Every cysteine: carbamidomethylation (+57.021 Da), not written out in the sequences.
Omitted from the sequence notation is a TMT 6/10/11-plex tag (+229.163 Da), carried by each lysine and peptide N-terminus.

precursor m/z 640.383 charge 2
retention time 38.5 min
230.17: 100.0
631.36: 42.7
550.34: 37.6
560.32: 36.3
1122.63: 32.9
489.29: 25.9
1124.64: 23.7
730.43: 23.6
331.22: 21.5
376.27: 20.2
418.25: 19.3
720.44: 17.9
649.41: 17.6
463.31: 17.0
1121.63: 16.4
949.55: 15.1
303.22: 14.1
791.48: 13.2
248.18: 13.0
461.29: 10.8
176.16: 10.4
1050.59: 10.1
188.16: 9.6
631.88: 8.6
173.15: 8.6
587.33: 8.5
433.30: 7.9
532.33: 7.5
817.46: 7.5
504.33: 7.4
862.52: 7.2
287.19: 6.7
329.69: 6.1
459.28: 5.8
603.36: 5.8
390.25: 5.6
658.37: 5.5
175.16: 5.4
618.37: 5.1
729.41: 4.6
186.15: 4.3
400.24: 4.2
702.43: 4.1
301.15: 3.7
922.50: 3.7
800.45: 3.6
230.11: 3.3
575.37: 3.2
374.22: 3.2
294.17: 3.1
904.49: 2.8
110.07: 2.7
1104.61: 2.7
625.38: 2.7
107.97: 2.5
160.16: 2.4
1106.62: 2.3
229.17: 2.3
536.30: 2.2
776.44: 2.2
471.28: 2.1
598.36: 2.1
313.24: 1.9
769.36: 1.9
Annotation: 230.17 (whole tag), 631.36 (b5+), 550.34 (y3+), 560.32 (b4+), 489.29 (b3+), 730.43 (b6+), 331.22 (b1+), 376.27 (y1+), 418.25 (b2+), 720.44 (y5+), 649.41 (y4+), 463.31 (y2+), 949.55 (y8+), 303.22 (a1+), 791.48 (y6+), 461.29 (a3+), 532.33 (y3-H2O+), 817.46 (b7+), 862.52 (y7+), 603.36 (a5+), 390.25 (a2+), 400.24 (b2-H2O+), 702.43 (y5-H2O+), 301.15 (int(SAAA)), 230.11 (int(SAA)), 904.49 (b8+), 471.28 (b3-H2O+)
Suggested sequence: TSAAAVSSK, 99%
Formula: C49[13C]8H100N12[15N]2O18; Monoisotopic mass: 1278.7549 Da; Bonds covered: 8 of 8; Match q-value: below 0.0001; Neutral mass: 1278.751 Da; Stretches of unproven order: none

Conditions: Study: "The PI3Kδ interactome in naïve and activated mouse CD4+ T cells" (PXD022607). Sample origin: Mus musculus. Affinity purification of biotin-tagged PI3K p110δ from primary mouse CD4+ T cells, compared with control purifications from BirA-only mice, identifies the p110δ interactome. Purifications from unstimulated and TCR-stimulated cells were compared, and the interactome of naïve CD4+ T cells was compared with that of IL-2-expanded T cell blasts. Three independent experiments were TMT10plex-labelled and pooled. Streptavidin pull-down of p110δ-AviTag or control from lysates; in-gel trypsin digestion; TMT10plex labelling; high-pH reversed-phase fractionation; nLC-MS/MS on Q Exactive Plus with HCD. Recorded for this sample: material: CD4+ T cell blasts; extract: streptavidin affinity purification; mixed: p110δ-AviTag vs control pull-down, unstimulated vs TCR-stimulated. Cleavage enzyme: trypsin. These are HCD spectra acquired on Q Exactive Plus.